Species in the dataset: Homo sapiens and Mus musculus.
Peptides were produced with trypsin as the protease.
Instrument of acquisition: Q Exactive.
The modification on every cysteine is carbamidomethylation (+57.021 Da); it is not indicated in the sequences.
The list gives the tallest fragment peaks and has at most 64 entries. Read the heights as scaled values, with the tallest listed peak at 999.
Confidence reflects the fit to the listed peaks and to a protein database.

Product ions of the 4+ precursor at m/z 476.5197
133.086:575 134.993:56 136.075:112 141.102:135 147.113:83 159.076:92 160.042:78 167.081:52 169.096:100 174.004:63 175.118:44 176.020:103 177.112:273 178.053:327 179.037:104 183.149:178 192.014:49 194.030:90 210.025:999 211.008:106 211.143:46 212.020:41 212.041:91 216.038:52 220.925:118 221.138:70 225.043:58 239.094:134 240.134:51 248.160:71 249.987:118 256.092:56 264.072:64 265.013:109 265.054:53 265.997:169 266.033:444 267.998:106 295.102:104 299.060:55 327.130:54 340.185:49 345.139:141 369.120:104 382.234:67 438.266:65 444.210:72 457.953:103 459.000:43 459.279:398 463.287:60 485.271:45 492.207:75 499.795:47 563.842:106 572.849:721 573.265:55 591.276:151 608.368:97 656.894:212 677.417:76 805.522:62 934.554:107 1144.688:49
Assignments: 147.113 y(1) +K, 248.160 y(2) +T, 463.287 y(4) +SK, 677.417 y(6) +TI, 934.554 y(8) +EK, 1144.688 y(10) +PI, 572.849 y(10) 2+, 382.234 y(10) 3+, 608.368 y(11) 2+ +A, 656.894 y(12) 2+ +P, 438.266 y(12) 3+, 444.210 b(5), 591.276 b(6) +F, 563.842 y(10)-H2O 2+, 573.265 b(6)-H2O, 340.185 int(PIE), 345.139 int(N[Deamidated]SAA)
Best candidate: VN[Deamidated]SAAFPAPIEKTISKTK
Match confidence: probable, 95%
Modified residues: deamidation on N2
Precursor mass error: +1.8 ppm
Share of listed intensity explained: 25%
Bonds covered: 9 of 17
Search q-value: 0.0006
Stretches of unproven order: V1-A5, P9-I10, E11-K12, T13-I14, S15-K16